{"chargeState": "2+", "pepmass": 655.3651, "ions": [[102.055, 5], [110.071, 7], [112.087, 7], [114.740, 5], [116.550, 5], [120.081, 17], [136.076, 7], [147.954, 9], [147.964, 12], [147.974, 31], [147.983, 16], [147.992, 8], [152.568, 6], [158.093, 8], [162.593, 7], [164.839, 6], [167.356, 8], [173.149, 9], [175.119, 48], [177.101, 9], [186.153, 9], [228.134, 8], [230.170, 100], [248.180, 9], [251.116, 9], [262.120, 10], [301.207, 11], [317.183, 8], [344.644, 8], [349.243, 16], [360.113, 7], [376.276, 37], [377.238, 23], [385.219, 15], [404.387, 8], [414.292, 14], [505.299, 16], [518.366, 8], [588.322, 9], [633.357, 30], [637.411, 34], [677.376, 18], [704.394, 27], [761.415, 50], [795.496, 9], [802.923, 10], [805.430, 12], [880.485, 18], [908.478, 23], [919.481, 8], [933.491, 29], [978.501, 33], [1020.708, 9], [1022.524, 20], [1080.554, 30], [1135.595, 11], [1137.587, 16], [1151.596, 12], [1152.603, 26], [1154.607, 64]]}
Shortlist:
- [+229.1629]-FQQAGFNLR, probability 0.99
Modified residues: a TMT 6/10/11-plex tag on the N-terminus | Formula: C57[13C]4H93N16[15N]O15 | Error: +1.1 ppm | Share of listed intensity explained: 46% | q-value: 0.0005 | Protein match: Ubiquitin carboxyl-terminal hydrolase 16 (USP16, A0A8C0NKB7) | Order not shown by the fragments: none
Peak annotations: y1 (175.119), y6 (677.376), y7 (805.430), y8 (933.491), b1 (377.238), b2 (505.299), b3 (633.357), b4 (704.394), b5 (761.415), b6 (908.478), b7 (1022.524), y1-NH3 (158.093), y3-NH3 (385.219), a1 (349.243), a6 (880.485), immonium R-NH3 (112.087), immonium F (120.081), tag ion (230.170)

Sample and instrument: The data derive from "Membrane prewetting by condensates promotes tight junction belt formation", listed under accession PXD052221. The origin of the sample is Canis lupus familiaris. The sample: strain: MDCK-II. The enzyme used for digestion was trypsin. Analysis was carried out on Orbitrap Fusion Lumos.